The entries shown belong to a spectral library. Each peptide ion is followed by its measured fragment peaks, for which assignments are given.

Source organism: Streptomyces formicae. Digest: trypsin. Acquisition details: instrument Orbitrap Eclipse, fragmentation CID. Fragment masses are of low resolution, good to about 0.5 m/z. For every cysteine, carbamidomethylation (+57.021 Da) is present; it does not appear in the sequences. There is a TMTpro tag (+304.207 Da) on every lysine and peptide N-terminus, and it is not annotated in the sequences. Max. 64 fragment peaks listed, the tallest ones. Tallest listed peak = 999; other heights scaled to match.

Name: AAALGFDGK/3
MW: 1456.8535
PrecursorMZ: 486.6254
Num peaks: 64
242.1 115
243.1 22
263.0 25
309.6 143
310.1 127
310.6 40
318.7 363
319.2 89
320.0 52
344.7 41 b5 2+
355.6 45
366.6 43
371.2 34
375.2 163
375.7 28
376.7 58
377.2 27
385.6 41
386.2 33
386.7 18
389.2 21
398.1 20
405.2 35
405.7 37
411.6 47
412.2 757
412.7 105
414.1 55
414.7 59
418.2 158
418.7 160 b6 2+
420.8 48
451.3 174 y1
452.1 38 y1 isotope
468.0 35
469.2 38
471.1 37
475.3 66
475.7 39
476.3 508
477.7 35
480.9 43
504.2 34
504.8 160
507.8 22
508.3 999 y2
509.3 209 y2 isotope
518.2 47 b3
519.3 26
581.3 58
605.2 21
619.3 81
623.4 119 y3
624.3 72
631.4 109 b4
632.4 43 b4 isotope
636.4 167
637.4 44
688.4 117 b5
689.4 90
710.4 593
711.4 158
823.5 295
824.5 59
ID confidence: 99%

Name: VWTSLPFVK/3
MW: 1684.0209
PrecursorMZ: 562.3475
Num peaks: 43
217.1 21
245.1 30
344.2 35
371.8 54
380.8 40 b4-H2O 2+
388.7 18
389.6 22
397.2 40
397.7 999 y4 2+
398.3 252
398.9 15
432.3 10
436.6 11
437.2 267 b5-H2O 2+
437.8 75
446.3 121 b5 2+
446.8 33
450.3 12
451.3 331 y1
452.3 36 y1 isotope
454.3 19
494.8 62 b6 2+
495.3 19
550.4 116 y2
551.4 17 y2 isotope
568.3 33 b7 2+
568.9 12
603.8 15
617.2 16
617.9 316 b8 2+
618.4 169
697.5 40 y3
760.4 73 b4-H2O
761.5 12 b4-H2O isotope
776.6 16
778.5 52 b4
779.5 18 b4 isotope
794.6 334 y4
795.5 90 y4 isotope
873.5 16
890.6 21 y5-NH3
891.6 514 b5
892.6 193 b5 isotope
ID confidence: 99%

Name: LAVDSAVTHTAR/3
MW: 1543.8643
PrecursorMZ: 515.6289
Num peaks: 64
214.2 83
293.2 177 y5 2+
337.7 154
338.2 240
338.7 174
339.3 77
342.7 148 y6 2+
347.2 151 y3
386.7 226
388.3 86
395.7 118
412.8 99
421.7 480 y8 2+
422.2 516
422.7 121
431.3 119 b6 2+
434.2 285
434.7 816
435.2 999
435.7 687
436.2 248
436.8 252
437.4 177
451.3 123
452.3 87
480.8 84 b7 2+
484.3 336 y4
489.3 355 b2
499.8 250
500.3 136
501.0 103
503.6 112
504.1 121
506.8 157
508.4 221
509.5 773 parent-H2O 3+
510.3 123
531.3 117 b8 2+
546.4 136
547.5 143
585.3 741 y5
586.3 129 y5 isotope
588.4 171 b3
646.4 95
652.0 128
671.3 160
672.4 260
673.4 229
674.4 391
675.5 537
676.5 519
677.4 179
684.3 332 y6
685.3 79
695.0 77
703.4 417 b4
772.5 164 b5-H2O
861.5 344 b6
868.5 123
869.5 175
870.5 239
873.5 172
874.5 135
960.6 101 b7
ID confidence: 99%

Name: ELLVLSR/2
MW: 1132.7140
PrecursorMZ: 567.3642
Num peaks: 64
175.2 66 y1
201.1 14
230.1 49
245.1 68 y2-NH3
262.0 15
305.1 15
340.2 14
358.2 130 y3-NH3
375.2 54 y3
380.2 46
406.3 14 a1
433.2 16
434.3 270 b1
436.9 19
457.2 36 y4-NH3
474.2 35 y4
480.2 44
537.4 21
543.4 71
544.4 22
546.3 54
547.3 85 b2
549.4 38
549.8 20
552.3 31
558.3 586 parent-H2O 2+
558.9 26
587.4 104 y5
660.5 283 b3
700.5 328 y6
701.4 19 y6 isotope
758.6 14
759.5 498 b4
760.3 36 b4 isotope
829.6 55
872.6 411 b5
873.5 29 b5 isotope
886.5 21
901.5 33
902.5 42
904.6 183
931.7 17
941.5 75 b6-H2O
955.6 20
958.6 34
959.6 258 b6
960.6 32 b6 isotope
961.6 26
972.6 209
973.6 949
974.6 313
975.6 452
976.6 999
977.6 786
978.6 818
979.6 546
984.5 16
1001.5 34
1002.5 41
1003.7 44
1004.6 114
1005.6 39
1006.6 28
1007.5 20
ID confidence: 99%